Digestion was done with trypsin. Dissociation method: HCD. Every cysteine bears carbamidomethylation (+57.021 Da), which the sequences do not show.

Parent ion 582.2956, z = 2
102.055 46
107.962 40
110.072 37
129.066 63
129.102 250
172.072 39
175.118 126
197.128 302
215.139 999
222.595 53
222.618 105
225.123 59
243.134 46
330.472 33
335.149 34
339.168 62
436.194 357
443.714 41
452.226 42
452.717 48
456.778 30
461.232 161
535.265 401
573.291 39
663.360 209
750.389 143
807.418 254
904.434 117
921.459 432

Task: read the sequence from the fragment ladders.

The precursor at m/z 582.2956 with charge 2+ has a neutral mass of 1162.577 Da.

For the y series, read from the C-terminus and start from water plus a proton (19.018):
y1 175.118: +156.100 = R
y2 335.149: +160.031 = C(+57.02)
y3 436.194: +101.045 = T
y4 535.265: +99.071 = V
y5 663.360: +128.095 = K
y6 750.389: +87.029 = S
y7 807.418: +57.029 = G
y8 921.459: +114.041 = N
Interval from the last y ion to the full peptide (MH+): 242.12 = tentatively E + L/I, or K + N, order unknown

That gives [gap 242.12]NGSKVTCR; these steps do not settle the rest.

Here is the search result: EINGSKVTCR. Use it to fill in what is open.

EI weighs 242.127, for the gap of 242.12.
Its calculated mass is 1162.576 Da, and the precursor gives 1162.577.

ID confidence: 0.99
Identified fragments: a1 at 102.055 | internal NG at 172.072 | y1 at 175.118 | a2 at 215.139 | b2-H2O at 225.123 | b2 at 243.134 | y2 at 335.149 | b3-H2O at 339.168 | y3 at 436.194 | y8-H2O^2+ at 452.226 | y8-NH3^2+ at 452.717 | y8^2+ at 461.232 | y4 at 535.265 | p-H2O^2+ at 573.291 | y5 at 663.360 | y6 at 750.389 | y7 at 807.418 | y8-NH3 at 904.434 | y8 at 921.459